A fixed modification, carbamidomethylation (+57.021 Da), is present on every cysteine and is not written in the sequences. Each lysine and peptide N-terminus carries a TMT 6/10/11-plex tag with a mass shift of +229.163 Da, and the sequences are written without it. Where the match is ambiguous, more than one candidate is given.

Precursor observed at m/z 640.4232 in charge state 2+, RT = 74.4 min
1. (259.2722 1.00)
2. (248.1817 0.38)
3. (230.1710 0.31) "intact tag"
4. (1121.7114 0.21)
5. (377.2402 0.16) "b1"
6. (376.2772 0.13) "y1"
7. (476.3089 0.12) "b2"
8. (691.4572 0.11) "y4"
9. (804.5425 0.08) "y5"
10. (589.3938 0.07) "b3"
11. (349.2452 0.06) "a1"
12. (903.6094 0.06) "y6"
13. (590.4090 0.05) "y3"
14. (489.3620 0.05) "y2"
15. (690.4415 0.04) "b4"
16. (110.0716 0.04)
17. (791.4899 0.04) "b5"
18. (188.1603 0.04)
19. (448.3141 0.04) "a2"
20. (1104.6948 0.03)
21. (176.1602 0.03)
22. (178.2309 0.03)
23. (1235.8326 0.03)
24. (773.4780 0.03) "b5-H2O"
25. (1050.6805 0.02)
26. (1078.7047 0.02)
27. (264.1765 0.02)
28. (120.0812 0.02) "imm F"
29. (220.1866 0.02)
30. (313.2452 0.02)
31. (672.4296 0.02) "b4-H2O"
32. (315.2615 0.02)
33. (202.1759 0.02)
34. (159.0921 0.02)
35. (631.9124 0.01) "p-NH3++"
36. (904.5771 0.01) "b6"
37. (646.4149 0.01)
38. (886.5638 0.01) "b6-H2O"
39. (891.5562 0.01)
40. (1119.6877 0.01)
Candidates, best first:
1) FVLTTLK (99%)
Mods: only the fixed ones; Theoretical neutral mass: 1278.8317 Da; Precursor mass error: +0.1 ppm; Cleavages seen: 6 of 6; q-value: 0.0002; Source protein: Probable dual-specificity RNA methyltransferase RlmN (rlmN, O34617); Residues the ladder does not order: none

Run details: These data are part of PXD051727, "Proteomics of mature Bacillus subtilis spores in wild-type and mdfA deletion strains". Source species: Bacillus subtilis PY79. Conditions of this sample: strain: PY79; material: mature spores; extract: high pH reversed-phase peptide fraction; fraction: 8. Digest: trypsin. Instrument = Orbitrap Fusion.